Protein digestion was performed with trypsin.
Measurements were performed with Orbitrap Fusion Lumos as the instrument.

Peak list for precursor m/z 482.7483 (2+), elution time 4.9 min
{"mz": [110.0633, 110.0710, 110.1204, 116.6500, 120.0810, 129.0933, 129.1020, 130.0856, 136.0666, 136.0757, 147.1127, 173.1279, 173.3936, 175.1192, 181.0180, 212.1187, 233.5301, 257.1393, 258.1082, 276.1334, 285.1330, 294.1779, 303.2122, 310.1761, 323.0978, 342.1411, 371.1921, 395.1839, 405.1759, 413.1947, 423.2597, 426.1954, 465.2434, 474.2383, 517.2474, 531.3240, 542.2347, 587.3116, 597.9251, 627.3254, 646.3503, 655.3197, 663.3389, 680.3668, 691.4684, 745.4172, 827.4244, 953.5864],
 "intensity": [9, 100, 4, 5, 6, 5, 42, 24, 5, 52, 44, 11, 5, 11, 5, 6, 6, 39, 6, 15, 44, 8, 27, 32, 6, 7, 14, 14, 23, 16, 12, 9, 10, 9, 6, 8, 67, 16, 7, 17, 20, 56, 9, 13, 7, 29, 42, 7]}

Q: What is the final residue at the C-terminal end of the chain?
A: The residue is lysine (K).

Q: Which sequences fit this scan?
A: {"HFQELYK": 0.99}

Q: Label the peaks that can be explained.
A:
| m/z | ion |
|---|---|
| 110.07 | imm(H) |
| 542.23 | b4 |
| 655.32 | b5 |
| 136.08 | imm(Y) |
| 285.13 | b2 |
| 147.11 | y1 |
| 827.42 | y6 |
| 129.10 | y1-18 |
| 257.14 | a2 |
| 310.18 | y2 |
| 130.09 | y1-17 |
| 405.18 | int. FQE |
| 627.33 | a5 |
| 413.19 | b3 |
| 276.13 | int. FQ |
| 395.18 | b3-18 |
| 371.19 | int. QEL |
| 680.37 | y5 |
| 423.26 | y3 |
| 663.34 | y5-17 |
| 474.24 | precursor-17^2 |
| 258.11 | int. QE |
| 120.08 | imm(F) |

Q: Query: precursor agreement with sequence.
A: We calculate m/z 482.7480, so the error is +0.7 ppm.